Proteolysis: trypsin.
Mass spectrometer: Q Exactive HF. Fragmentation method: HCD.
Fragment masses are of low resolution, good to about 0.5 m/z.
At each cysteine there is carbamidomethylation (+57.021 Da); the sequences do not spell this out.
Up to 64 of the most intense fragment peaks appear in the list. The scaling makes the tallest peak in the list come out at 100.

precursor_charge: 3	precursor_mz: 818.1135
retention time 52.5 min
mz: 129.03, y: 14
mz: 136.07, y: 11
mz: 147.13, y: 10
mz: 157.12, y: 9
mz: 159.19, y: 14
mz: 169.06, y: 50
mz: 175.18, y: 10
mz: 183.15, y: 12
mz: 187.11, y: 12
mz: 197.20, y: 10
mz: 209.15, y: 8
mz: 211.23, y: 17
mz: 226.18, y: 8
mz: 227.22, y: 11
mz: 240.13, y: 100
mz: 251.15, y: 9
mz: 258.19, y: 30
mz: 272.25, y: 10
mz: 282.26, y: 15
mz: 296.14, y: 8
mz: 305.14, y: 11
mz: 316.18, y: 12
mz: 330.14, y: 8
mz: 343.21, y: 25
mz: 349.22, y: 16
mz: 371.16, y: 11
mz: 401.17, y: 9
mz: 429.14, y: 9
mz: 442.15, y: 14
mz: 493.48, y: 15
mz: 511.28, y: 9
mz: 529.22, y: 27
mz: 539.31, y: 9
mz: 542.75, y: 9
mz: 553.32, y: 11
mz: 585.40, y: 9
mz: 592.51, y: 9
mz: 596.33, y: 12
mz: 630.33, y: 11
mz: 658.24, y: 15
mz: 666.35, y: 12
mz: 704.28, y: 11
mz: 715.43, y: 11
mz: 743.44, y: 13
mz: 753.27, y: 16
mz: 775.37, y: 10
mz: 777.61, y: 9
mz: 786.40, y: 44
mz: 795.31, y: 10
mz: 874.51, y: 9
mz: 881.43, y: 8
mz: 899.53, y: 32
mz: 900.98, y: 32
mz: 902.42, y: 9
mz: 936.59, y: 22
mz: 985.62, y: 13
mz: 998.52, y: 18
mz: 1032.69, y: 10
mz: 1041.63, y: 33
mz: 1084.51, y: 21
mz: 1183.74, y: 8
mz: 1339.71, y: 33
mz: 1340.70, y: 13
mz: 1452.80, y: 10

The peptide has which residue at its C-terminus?
The residue is lysine (K).

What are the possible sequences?
1. VSALPLAPNHLGGGAVVLGAESHASK (99%)

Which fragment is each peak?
{"b3-H2O": 240.13, "b2-H2O": 169.06, "y8": 786.40, "y15": 1339.71, "y22++": 1041.63, "y9": 899.53, "y19++": 900.98, "b3": 258.19, "y5": 529.22, "a4": 343.21, "y20++": 936.59, "y10": 998.52, "y6": 658.24, "a2": 159.19, "y4": 442.15, "y15 isotope": 1340.70, "b2": 187.11, "y3": 305.14, "b4": 371.16, "y1": 147.13, "y16": 1452.80, "y22-H2O++": 1032.69, "y17++": 795.31, "b17++": 777.61, "y5-H2O": 511.28, "y9-H2O": 881.43}

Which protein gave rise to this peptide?
Syntaxin-5 (STX5, Q13190), residues 216 to 241.

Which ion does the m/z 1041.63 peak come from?
The ion y22++ accounts for m/z 1041.63: the last 22 residues (PLAPNHLGGGAVVLGAESHASK), charge 2+.

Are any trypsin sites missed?
None present.

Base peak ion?
The signal at m/z 240.13 corresponds to b3-H2O, namely the first 3 residues (VSA), charge 1+ after loss of water.